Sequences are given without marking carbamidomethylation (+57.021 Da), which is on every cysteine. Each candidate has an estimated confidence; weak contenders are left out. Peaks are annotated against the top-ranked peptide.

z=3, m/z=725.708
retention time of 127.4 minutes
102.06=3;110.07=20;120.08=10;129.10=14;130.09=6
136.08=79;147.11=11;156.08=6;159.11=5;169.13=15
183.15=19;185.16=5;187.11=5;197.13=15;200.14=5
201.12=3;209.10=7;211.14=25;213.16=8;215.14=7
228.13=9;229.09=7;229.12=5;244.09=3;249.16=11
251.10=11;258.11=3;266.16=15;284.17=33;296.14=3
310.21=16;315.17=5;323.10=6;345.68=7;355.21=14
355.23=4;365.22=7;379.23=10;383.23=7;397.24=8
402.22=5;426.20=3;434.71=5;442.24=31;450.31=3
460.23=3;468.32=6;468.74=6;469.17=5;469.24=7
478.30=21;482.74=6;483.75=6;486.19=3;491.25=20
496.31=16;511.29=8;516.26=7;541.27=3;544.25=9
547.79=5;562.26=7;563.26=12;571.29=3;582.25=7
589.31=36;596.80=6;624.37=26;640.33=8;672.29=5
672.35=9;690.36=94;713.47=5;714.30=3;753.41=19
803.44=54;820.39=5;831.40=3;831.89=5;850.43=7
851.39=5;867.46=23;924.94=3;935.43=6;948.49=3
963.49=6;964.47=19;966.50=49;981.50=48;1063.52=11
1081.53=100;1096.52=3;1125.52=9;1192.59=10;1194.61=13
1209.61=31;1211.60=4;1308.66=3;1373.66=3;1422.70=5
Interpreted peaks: no assignments
Ranked matches: no reliable match

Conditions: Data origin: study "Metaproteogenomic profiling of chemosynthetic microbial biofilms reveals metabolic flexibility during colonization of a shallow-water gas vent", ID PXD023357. Conditions of this sample: organism: microbial mat metagenome (Epsilon- and Gammaproteobacteria); material: filamentous microbial biofilm; setting: shallow-water marine gas vent, about 3 m depth; extract: total protein, Laemmli buffer and urea, in-gel trypsin digest; method: label-free nanoLC-MS/MS, C18, Q Exactive HF, data-dependent acquisition. Digest: trypsin.